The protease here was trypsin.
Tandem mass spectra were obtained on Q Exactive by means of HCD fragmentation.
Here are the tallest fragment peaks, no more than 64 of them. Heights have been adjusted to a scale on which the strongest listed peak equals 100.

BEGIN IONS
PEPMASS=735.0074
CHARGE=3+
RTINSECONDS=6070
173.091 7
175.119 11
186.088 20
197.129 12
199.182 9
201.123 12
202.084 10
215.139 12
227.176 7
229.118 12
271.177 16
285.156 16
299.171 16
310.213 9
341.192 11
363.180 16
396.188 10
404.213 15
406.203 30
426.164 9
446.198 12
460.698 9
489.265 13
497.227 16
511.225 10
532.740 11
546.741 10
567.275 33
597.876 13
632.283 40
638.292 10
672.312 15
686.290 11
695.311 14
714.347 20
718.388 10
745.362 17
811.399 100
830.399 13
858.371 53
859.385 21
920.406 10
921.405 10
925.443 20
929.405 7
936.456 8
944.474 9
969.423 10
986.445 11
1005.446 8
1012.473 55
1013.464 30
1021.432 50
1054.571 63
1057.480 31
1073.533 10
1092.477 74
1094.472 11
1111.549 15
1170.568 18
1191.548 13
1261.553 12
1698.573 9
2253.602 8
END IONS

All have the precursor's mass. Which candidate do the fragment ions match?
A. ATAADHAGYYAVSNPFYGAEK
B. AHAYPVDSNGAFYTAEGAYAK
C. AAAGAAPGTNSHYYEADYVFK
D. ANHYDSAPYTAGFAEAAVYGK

Option A, ATAADHAGYYAVSNPFYGAEK. The counts of b and y ions that match are 17 for A, 1 for B, 1 for C and 1 for D.

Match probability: 0.99
Peak labels:
404.213 y4
567.275 y5
714.347 y6
811.399 y7
406.203 y7++
925.443 y8
1012.473 y9
1111.549 y10
173.091 b2
638.292 b7
695.311 b8
858.371 b9
1021.432 b10
511.225 b10++
1092.477 b11
546.741 b11++
1191.548 b12
1057.480 y20-H2O++
920.406 b18-NH3++
202.084 int. SN